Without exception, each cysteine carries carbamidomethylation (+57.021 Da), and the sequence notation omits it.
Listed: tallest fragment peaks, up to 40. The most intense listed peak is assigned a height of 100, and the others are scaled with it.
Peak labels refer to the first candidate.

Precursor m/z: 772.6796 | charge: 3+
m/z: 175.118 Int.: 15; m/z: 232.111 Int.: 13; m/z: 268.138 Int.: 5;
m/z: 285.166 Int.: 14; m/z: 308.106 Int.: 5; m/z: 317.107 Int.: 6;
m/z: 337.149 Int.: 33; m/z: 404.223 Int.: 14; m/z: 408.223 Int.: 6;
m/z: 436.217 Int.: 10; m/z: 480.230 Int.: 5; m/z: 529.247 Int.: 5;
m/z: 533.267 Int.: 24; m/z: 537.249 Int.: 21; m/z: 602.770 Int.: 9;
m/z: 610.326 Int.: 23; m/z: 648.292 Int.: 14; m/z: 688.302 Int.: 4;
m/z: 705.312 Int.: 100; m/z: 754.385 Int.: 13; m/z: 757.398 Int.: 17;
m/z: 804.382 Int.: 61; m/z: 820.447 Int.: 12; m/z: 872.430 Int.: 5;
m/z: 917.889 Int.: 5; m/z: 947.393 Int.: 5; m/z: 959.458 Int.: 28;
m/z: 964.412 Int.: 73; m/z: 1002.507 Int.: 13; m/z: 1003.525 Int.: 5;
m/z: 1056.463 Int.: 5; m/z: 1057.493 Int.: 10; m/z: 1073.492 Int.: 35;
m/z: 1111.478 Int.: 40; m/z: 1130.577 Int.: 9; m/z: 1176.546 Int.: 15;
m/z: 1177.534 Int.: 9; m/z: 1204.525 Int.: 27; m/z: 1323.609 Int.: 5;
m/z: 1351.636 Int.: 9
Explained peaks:
175.118: y1 +R
404.223: y3 +TQ
533.267: y4 +E
648.292: y5 +D
705.312: y6 +G
804.382: y7 +V
964.412: y8 +C
1111.478: y9 +F
285.166: b2 +QR
610.326: b5 +PEV
757.398: b6 +F
959.458: b8 +SD
480.230: b8 2+
1073.492: b9 +N
537.249: b9 2+
1204.525: b10 +M
602.770: b10 2+
947.393: y8-NH3
268.138: b2-NH3
1056.463: b9-NH3
1176.546: a10
308.106: int. FC
317.107: int. SDN
Top candidate: QRPEVFSDNMFCVGDETQR with an M+1 precursor (confidence 90%)
PTMs: only the fixed ones; Protein: Complement C1r subcomponent-like protein (C1RL, Q9NZP8); Location: 410-428; Neutral mass: 2315.017 Da (M+1 peak)

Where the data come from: Taxonomy: Homo sapiens. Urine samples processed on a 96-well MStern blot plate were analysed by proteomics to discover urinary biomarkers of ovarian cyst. The sample: material: urine; method: MStern blot, Q Exactive, 75 min gradient, DDA. The protease used was trypsin. How were the ions fragmented? By HCD.